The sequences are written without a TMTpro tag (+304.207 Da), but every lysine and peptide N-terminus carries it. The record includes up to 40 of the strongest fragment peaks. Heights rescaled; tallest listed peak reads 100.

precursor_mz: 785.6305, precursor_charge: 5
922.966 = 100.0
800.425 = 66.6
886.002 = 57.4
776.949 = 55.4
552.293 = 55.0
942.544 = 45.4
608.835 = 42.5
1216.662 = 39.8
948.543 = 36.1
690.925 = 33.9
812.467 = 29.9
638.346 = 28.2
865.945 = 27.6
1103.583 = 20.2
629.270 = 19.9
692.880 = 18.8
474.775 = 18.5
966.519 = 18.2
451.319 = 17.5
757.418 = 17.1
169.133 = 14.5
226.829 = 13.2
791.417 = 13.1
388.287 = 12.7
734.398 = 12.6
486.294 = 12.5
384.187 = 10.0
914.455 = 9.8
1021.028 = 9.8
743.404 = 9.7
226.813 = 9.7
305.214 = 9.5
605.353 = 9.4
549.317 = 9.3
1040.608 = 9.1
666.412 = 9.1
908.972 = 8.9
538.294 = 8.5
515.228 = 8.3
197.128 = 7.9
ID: TLADNFHIPATNMNPVIFAGDKPGQNTK, probability 0.99
Molecular formula: C157[13C]21H282N40[15N]6O50S
Theoretical neutral mass: 3923.1185 Da
Bond coverage: 16 of 27
Neutral mass: 3923.116 Da
Stretches of unproven order: T1-F6, P9-A10, P15-V16, G20-D21, P23-Q25, N26-T27
Matched peaks: internal PV-CO = 169.133, internal PV = 197.128, tag ion = 305.214, internal PATN = 384.187, y_1 = 451.319, y_6(2+) = 474.775, internal PATNM = 515.228, b_7(2+) = 552.293, internal GDK = 605.353, b_8(2+) = 608.835, internal PATNMN = 629.270, y_3 = 666.412, y_7(2+) = 690.925, b_10(2+) = 692.880, b_11-H2O(2+) = 734.398, b_11(2+) = 743.404, y_9(2+) = 776.949, b_12-H2O(2+) = 791.417, b_12(2+) = 800.425, y_10(2+) = 812.467, b_13(2+) = 865.945, y_11(2+) = 886.002, b_14-NH3(2+) = 914.455, b_14(2+) = 922.966, y_12(2+) = 942.544, y_6 = 948.543, b_6 = 966.519, b_16(2+) = 1021.028, y_14(2+) = 1040.608, b_7 = 1103.583, b_8 = 1216.662

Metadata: For digestion, trypsin was used. Which instrument? Orbitrap Fusion Lumos.